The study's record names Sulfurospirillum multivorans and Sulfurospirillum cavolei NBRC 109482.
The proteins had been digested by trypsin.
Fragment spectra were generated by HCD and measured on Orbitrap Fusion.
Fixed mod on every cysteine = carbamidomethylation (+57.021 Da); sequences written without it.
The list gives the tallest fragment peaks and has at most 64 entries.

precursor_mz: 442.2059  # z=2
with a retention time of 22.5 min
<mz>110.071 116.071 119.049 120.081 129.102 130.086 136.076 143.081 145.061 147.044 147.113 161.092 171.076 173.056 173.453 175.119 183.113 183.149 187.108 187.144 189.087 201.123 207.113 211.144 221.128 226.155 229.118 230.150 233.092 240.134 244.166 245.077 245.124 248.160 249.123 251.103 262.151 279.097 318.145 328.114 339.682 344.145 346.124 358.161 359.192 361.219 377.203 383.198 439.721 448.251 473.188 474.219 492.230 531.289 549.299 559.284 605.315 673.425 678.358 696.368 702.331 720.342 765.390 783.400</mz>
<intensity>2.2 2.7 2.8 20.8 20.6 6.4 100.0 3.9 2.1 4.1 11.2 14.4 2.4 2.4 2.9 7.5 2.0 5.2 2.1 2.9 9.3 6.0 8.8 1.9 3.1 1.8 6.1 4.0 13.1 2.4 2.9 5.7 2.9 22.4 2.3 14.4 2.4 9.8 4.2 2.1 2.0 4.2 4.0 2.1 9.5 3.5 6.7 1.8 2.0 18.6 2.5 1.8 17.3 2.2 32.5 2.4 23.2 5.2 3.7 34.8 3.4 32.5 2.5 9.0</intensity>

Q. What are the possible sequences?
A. YDIDETK
ID confidence: very high
Could also be: none in contention

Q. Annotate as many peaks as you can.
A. 129.102 (y1-H2O+); 130.086 (y1-NH3+); 136.076 (immonium Y); 147.113 (y1+); 201.123 (int. DI-CO); 229.118 (int. DI); 230.150 (y2-H2O+); 245.077 (int. DE); 248.160 (y2+); 251.103 (a2+); 279.097 (b2+); 328.114 (int. DET-H2O); 344.145 (int. DID); 346.124 (int. DET); 358.161 (int. IDE); 359.192 (y3-H2O+); 377.203 (y3+); 473.188 (int. DIDE); 474.219 (y4-H2O+); 492.230 (y4+); 605.315 (y5+); 702.331 (y6-H2O+); 720.342 (y6+)

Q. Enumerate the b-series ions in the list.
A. b2.

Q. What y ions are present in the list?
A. y1, y2, y3, y4, y5 and y6.